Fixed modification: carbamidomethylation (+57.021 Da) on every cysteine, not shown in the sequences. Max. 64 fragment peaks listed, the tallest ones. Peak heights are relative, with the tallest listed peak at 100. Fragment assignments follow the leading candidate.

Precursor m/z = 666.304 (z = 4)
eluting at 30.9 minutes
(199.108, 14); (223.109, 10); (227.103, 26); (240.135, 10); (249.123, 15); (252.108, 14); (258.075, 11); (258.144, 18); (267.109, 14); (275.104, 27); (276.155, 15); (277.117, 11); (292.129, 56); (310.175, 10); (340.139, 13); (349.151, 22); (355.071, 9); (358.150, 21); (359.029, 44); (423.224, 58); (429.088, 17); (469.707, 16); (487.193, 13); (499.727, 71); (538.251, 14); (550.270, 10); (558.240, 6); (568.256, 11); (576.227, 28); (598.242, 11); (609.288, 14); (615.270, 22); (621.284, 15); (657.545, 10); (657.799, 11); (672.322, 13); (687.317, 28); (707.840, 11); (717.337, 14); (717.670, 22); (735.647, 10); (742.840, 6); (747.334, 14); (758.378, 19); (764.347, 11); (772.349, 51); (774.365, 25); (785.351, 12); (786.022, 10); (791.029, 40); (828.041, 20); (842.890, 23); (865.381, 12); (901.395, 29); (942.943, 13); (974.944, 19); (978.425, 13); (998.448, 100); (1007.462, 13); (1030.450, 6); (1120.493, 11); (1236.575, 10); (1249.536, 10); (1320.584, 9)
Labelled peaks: 199.108 PE-CO internal; 227.103 PE internal; 249.123 FE-CO internal; 252.108 HN internal; 258.144 y2-H2O; 267.109 HE internal; 275.104 b2-NH3; 276.155 y2; 277.117 FE internal; 292.129 b2; 349.151 b3; 358.150 GYH internal; 423.224 y3; 487.193 GYHE internal; 499.727 y8 2+; 538.251 y4; 568.256 y9 2+; 576.227 PEYAD internal; 609.288 y5; 615.270 b10 2+; 717.337 y12 2+; 717.670 y18 3+; 747.334 b19 3+; 764.347 b13 2+; 772.349 y6; 774.365 y13 2+; 791.029 y20 3+; 842.890 y14 2+; 901.395 y7; 942.943 y16 2+; 978.425 b8; 998.448 y8; 1007.462 y17 2+; 1120.493 b19 2+; 1320.584 y11
Proposed peptide: YQGYHESIHNIANHPEYADFEK, high
Mods: none; Calculated monoisotopic mass: 2661.1884 Da; Bond coverage: 17 of 21; Protein: NIPSNAP domain-containing protein (BJF96_g5363, A0A2J8C343); Neutral mass: 2661.187 Da; Residues the ladder does not order: Y1-Q2, S7-I8, A12-N13, E21-K22

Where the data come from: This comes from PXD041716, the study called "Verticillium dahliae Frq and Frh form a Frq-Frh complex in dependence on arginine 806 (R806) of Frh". Origin (species): Verticillium dahliae JR2. The sample: strain: JR2; material: mycelium; medium: simulated xylem medium (liquid); time: 2 days. Digestion: trypsin. MS/MS on Q Exactive HF, fragmentation by HCD.